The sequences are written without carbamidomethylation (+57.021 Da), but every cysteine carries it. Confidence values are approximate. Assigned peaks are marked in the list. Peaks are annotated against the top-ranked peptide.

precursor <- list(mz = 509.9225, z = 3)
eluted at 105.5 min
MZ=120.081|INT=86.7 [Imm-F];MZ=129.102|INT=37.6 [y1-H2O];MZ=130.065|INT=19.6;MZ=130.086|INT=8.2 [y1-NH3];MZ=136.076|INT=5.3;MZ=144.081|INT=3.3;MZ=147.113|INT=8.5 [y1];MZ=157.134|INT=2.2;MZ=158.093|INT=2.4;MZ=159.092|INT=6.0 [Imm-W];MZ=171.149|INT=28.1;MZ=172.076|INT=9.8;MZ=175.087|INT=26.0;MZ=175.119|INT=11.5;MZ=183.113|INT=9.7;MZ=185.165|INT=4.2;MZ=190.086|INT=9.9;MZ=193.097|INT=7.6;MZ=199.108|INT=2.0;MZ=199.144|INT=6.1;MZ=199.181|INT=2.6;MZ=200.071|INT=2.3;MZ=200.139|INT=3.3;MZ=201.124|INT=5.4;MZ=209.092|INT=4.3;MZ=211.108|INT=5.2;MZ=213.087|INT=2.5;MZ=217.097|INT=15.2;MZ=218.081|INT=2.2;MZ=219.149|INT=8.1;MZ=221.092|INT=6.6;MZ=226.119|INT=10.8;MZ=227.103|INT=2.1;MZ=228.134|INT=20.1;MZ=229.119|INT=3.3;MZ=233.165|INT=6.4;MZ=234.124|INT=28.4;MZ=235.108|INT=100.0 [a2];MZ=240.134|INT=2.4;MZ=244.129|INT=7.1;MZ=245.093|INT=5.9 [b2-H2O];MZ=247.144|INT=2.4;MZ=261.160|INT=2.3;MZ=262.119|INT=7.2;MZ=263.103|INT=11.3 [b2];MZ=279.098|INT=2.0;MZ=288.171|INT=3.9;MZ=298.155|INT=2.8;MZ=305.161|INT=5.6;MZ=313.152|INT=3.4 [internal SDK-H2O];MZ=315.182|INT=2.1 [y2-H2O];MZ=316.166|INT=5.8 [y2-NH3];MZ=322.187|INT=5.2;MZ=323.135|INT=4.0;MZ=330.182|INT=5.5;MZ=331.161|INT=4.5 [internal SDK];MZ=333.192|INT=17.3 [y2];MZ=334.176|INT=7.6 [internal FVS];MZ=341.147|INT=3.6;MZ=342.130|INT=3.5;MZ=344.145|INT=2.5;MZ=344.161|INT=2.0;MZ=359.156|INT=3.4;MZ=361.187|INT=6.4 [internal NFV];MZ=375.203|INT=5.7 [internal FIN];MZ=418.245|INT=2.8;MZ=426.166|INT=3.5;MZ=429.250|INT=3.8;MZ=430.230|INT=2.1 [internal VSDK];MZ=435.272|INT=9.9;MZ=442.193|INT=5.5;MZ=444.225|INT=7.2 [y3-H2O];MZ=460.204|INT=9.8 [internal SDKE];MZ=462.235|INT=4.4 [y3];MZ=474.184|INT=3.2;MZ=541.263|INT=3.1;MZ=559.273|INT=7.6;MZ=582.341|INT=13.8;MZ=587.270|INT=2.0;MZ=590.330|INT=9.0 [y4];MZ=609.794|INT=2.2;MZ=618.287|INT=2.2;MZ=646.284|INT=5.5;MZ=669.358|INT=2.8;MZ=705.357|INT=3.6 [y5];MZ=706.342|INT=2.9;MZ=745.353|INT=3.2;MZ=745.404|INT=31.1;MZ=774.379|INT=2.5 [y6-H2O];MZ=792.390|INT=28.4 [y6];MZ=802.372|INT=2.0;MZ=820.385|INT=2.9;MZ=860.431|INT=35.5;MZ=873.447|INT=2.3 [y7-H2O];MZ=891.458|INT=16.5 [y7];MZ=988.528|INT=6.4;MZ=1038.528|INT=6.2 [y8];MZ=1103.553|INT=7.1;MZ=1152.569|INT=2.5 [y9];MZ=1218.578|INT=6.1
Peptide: DFINFVSDKEWK (confident)
Calculated mass: 1526.7405 Da | Precursor error: +3.4 ppm | Backbone bonds with an ion: 10 of 11 | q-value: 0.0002 | Species: Mus musculus | Observed mass: 1526.746 Da | Order not shown by the fragments: D1-F2
Looks chimeric with: VVLDDKDYFLFR/3 at m/z 510.61, with 175.119 [y1], 199.144 [b2], 322.187 [y2], 435.272 [y3], 582.341 [y4], 745.404 [y5], 860.431 [y6], 988.528 [y7], 1103.553 [y8], 1218.578 [y9]

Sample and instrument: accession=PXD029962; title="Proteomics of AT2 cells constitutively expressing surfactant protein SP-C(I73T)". The sample was prepared from Mus musculus. Recorded for this sample: strain: C57BL/6J; material: isolated lung alveolar type 2 cells; genotype: wild type (WT/CreERT). Digest: trypsin. Mass spectrometer: Q Exactive HF. Fragmentation method: HCD.